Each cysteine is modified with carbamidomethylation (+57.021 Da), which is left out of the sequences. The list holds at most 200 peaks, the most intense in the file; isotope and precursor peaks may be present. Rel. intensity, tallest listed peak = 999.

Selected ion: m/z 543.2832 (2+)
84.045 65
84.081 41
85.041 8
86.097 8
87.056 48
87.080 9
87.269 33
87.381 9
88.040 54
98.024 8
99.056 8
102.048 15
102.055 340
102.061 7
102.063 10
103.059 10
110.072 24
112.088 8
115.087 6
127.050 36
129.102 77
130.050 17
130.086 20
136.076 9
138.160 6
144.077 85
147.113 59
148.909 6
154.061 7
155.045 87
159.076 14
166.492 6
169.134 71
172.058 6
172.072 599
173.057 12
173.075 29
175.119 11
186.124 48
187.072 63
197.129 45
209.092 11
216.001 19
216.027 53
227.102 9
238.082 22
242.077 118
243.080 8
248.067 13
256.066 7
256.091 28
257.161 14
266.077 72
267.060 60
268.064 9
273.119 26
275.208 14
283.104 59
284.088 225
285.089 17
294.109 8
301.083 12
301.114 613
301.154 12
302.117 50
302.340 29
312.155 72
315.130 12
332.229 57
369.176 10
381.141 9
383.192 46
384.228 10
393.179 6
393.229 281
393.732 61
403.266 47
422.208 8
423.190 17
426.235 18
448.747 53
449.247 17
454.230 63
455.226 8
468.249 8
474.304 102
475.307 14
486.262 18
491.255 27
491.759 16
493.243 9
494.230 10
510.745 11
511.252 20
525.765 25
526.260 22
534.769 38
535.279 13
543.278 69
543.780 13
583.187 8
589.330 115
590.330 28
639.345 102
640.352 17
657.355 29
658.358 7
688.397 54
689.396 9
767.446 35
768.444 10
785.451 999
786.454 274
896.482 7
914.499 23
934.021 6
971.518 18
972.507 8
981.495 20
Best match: NGEPVDAAGKK - 0.99
Calculated monoisotopic mass: 1084.5513 Da | Share of listed intensity explained: 81% | Bond coverage: 10 of 10 | Order not fixed by the main ion series: none
Annotated peaks: 84.045: imm. E-H2O, 84.081: imm. K-NH3, 87.056: a1, 88.040: imm. D, 102.055: imm. E, 103.059: imm. E iso1, 129.102: y1-H2O, 130.086: y1-NH3, 144.077: a2, 147.113: y1, 154.061: b2-H2O, 155.045: b2-NH3, 159.076: internal GE-CO, 169.134: internal PV-CO, 172.072: b2, 173.075: b2 iso1, 186.124: internal GK, 187.072: internal GE, 197.129: internal PV, 209.092: internal EP-H2O, 227.102: internal EP, 257.161: internal AGK, 273.119: a3, 275.208: y2, 283.104: b3-H2O, 284.088: b3-NH3, 285.089: b3-NH3 iso1, 301.114: b3, 302.117: b3 iso1, 312.155: internal PVD, 315.130: internal DAAG, 332.229: y3, 381.141: b4-NH3, 383.192: internal GEPV, 384.228: y8-H2O(2+), 393.229: y8(2+), 393.732: y8(2+) iso1, 403.266: y4, 448.747: y9-H2O(2+), 449.247: y9-H2O(2+) iso1, 454.230: internal PVDAA, 474.304: y5, 475.307: y5 iso1, 486.262: y10(2+), 511.252: internal PVDAAG, 534.769: precursor-NH3(2+), 589.330: y6, 590.330: y6 iso1, 688.397: y7, 689.396: y7 iso1, 767.446: y8-H2O, 768.444: y8-H2O iso1, 785.451: y8, 786.454: y8 iso1, 896.482: y9-H2O, 914.499: y9, 971.518: y10

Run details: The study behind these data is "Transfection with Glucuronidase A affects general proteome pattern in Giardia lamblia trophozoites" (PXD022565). The biological material was derived from Giardia duodenalis assemblage B. Experimental condition: strain: WBC6; material: trophozoites; genotype: wild type (untransfected); medium: modified TYI-S-33. Protease for the digest: trypsin. The fragmentation method was HCD, and the measurements were made on Q Exactive HF.